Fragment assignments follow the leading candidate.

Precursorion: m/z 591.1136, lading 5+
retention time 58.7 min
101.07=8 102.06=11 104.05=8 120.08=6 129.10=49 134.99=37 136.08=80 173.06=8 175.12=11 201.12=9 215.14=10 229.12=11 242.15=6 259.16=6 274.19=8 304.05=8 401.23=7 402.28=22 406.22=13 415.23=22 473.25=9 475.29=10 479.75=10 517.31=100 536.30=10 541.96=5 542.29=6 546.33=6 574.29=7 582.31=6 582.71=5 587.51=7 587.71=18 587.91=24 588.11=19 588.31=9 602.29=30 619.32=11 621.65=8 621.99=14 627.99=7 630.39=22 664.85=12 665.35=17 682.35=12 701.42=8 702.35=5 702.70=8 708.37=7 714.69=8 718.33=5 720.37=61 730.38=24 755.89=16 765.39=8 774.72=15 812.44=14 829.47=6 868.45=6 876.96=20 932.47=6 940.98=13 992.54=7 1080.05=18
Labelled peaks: {"y1": 175.12, "y2": 274.19, "y3": 402.28, "y4": 517.31, "y4^2+": 259.16, "y5": 630.39, "y12^2+": 755.89, "y13^2+": 812.44, "y13^3+": 541.96, "y14^2+": 876.96, "y15^2+": 940.98, "y16^3+": 665.35, "y17^3+": 708.37, "b4": 473.25, "b5": 602.29, "b6": 730.38, "b7^2+": 415.23, "b8^2+": 479.75, "b9^2+": 536.30, "b11^2+": 664.85, "b17^3+": 682.35, "b18^2+": 1080.05, "b18^3+": 720.37, "b19^3+": 774.72, "y14-NH3^2+": 868.45, "y15-NH3^2+": 932.47, "b7-H2O^2+": 406.22, "precursor-H2O^5+": 587.51, "precursor-NH3^5+": 587.71, "int VE-CO": 201.12, "int VE": 229.12, "int LQ": 242.15, "immonium Q": 101.07, "immonium E": 102.06, "immonium F": 120.08, "immonium Y": 136.08, "y13^3+ isotope": 542.29, "precursor-NH3^5+ isotope": 587.91, "precursor-NH3^5+ 2nd isotope": 588.11, "precursor-NH3^5+ 3rd isotope": 588.31}
Candidate sequences:
1) TRTNEKVELQELNDRFANYIDKVR, probability 99%
Formula: C127H207N39O42 | Explained intensity: 74% | Bonds covered: 16 of 23 | From protein: Vimentin (VIM, P08670) | Measured neutral mass: 2950.532 Da | Residues the ladder does not order: T1-N4, N13-A17

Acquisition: The sample under study is from Homo sapiens. Conditions of this sample: run type: fraction series; material: ureter tissue; clinical group: healthy; extract: whole tissue protein extract, OFFGel isoelectric focusing prefractionation, tryptic digest; method: Q Exactive, 120 min reversed-phase gradient, DDA; fraction: OFFGel fraction 2. Frag. method: HCD.